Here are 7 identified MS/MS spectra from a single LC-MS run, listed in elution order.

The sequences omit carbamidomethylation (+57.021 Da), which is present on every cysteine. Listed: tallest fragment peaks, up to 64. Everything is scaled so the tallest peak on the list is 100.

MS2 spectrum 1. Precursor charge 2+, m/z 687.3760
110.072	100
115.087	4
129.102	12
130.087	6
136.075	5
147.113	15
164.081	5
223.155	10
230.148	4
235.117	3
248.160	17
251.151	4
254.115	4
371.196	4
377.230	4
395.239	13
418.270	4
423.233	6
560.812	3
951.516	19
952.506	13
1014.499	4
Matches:
#1 ATLHPSSVYGITK 90%
Formula: C62H100N16O19
Cleavages seen: 4 of 12
Measured neutral mass: 1372.737 Da
Order not shown by the fragments: A1-H4, P5-Y9, G10-I11
Peak labels:
110.072 imm. H
951.516 y(9)
248.160 y(2)
147.113 y(1)
395.239 a(4)
129.102 y(1)-H2O
223.155 int. LH-CO
130.087 y(1)-NH3
423.233 b(4)
136.075 imm. Y
251.151 int. LH
230.148 y(2)-H2O
418.270 y(4)
235.117 int. HP

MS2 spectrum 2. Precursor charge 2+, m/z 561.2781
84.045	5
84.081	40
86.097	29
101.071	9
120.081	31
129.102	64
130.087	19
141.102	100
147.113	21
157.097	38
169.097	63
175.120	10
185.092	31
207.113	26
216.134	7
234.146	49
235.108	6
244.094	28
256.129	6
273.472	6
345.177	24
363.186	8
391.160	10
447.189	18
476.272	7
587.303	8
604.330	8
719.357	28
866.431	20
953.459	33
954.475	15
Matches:
#1 APSFDQLESK 99%
Formula: C49H76N12O18
Cleavages seen: 8 of 9
Measured neutral mass: 1120.542 Da
Order not shown by the fragments: A1-P2
Peak labels:
141.102 a(2)
129.102 y(1)-H2O
169.097 b(2)
234.146 y(2)
84.081 imm. K-NH3
157.097 int. PS-CO
953.459 y(8)
185.092 int. PS
120.081 imm. F
86.097 imm. L/I
244.094 int. DQ
719.357 y(6)
207.113 int. SF-CO
345.177 y(3)-H2O
147.113 y(1)
866.431 y(7)
130.087 y(1)-NH3
447.189 int. PSFD
391.160 int. FDQ
101.071 imm. Q
604.330 y(5)
587.303 y(5)-NH3
363.186 y(3)
476.272 y(4)
216.134 y(2)-H2O
235.108 int. SF
256.129 b(3)
84.045 imm. E-H2O

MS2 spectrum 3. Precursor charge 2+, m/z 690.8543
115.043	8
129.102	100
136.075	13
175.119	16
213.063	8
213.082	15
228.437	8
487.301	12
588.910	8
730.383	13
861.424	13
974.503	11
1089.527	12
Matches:
#1 KYDLMQDVNVR 99%
Formula: C59H97N17O19S
Cleavages seen: 6 of 10
Measured neutral mass: 1379.694 Da
Order not shown by the fragments: K1-Y2, Q6-D7, V8-V10
Peak labels:
175.119 y(1)
861.424 y(7)
136.075 imm. Y
730.383 y(6)
487.301 y(4)
1089.527 y(9)
974.503 y(8)

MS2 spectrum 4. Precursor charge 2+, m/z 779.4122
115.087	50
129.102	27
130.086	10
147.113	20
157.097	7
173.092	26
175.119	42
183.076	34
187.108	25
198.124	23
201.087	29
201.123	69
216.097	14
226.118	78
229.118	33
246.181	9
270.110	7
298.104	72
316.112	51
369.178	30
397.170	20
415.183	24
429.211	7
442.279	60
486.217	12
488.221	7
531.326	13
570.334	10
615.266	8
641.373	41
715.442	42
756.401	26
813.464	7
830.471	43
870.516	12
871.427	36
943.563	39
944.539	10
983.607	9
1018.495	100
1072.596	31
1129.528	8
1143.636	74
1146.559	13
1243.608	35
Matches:
#1 EADVAEIDALREVK 99%
Formula: C66H112N18O25
Cleavages seen: 10 of 13
Measured neutral mass: 1556.810 Da
Order not shown by the fragments: E1-A2, A9-L10, R11-E12
Peak labels:
1143.636 y(10)
298.104 b(3)-H2O
316.112 b(3)
830.471 y(7)
715.442 y(6)
943.563 y(8)
183.076 b(2)-H2O
1072.596 y(9)
201.087 b(2)
129.102 y(1)-H2O
173.092 a(2)
415.183 b(4)
397.170 b(4)-H2O
147.113 y(1)
531.326 y(4)
486.217 b(5)
130.086 y(1)-NH3
246.181 y(2)
615.266 b(6)
Likely also present: DLSPQFDDAQPAVR/2 at m/z 779.88, with y(1) 175.119, b(2) 229.118, y(4) 442.279, y(5) 570.334, y(6) 641.373, y(7) 756.401, y(8) 871.427, y(9) 1018.495, y(10) 1146.559, y(11) 1243.608

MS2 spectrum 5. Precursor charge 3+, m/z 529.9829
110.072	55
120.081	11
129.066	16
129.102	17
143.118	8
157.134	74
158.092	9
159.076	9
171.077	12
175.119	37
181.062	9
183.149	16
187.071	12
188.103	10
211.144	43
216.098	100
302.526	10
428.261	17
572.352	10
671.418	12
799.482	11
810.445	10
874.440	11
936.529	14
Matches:
#1 TNIPLIHQVVVAQR 90%
Formula: C71H122N22O19
Cleavages seen: 6 of 13
Measured neutral mass: 1586.927 Da
Order not shown by the fragments: T1-N2, I3-I6, V10-Q13
Peak labels:
216.098 b(2)
110.072 imm. H
211.144 int. IP
175.119 y(1)
183.149 int. IP-CO
936.529 y(8)
671.418 y(6)
799.482 y(7)
572.352 y(5)
188.103 a(2)
158.092 y(1)-NH3

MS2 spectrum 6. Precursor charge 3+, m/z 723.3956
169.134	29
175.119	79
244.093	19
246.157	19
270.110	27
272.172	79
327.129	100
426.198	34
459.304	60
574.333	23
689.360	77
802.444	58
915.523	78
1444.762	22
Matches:
#1 GLPNDVKPGDFLLIDDGKVR 90%
Formula: C97H158N26O30
Cleavages seen: 7 of 19
Measured neutral mass: 2167.165 Da
Order not shown by the fragments: G1-K7, P8-L12, G17-V19
Peak labels:
327.129 int. PND
175.119 y(1)
915.523 y(8)
689.360 y(6)
459.304 y(4)
802.444 y(7)
426.198 int. PNDV
270.110 int. PGD
574.333 y(5)
1444.762 y(13)

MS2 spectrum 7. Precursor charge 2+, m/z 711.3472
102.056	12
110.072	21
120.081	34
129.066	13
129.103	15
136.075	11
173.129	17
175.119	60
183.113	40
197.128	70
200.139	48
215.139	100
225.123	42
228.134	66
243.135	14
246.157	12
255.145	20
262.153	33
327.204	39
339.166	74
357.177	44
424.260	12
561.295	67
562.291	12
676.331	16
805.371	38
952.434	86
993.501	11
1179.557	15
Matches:
#1 EINIFEDGLESR 99%
Formula: C61H96N16O23
Cleavages seen: 8 of 11
Measured neutral mass: 1420.680 Da
Order not shown by the fragments: E1-I2, G8-E10
Peak labels:
215.139 a(2)
952.434 y(8)
339.166 b(3)-H2O
561.295 y(5)
228.134 int. IN
175.119 y(1)
200.139 int. IN-CO
357.177 b(3)
225.123 b(2)-H2O
805.371 y(7)
120.081 imm. F
262.153 y(2)
676.331 y(6)
1179.557 y(10)
243.135 b(2)
102.056 a(1)

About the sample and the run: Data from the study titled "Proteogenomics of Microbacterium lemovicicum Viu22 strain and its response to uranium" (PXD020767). The sample was sourced from Microbacterium sp. LEw-1055. Sample conditions: strain: Viu22. For digestion, trypsin was used. Run on Q Exactive HF.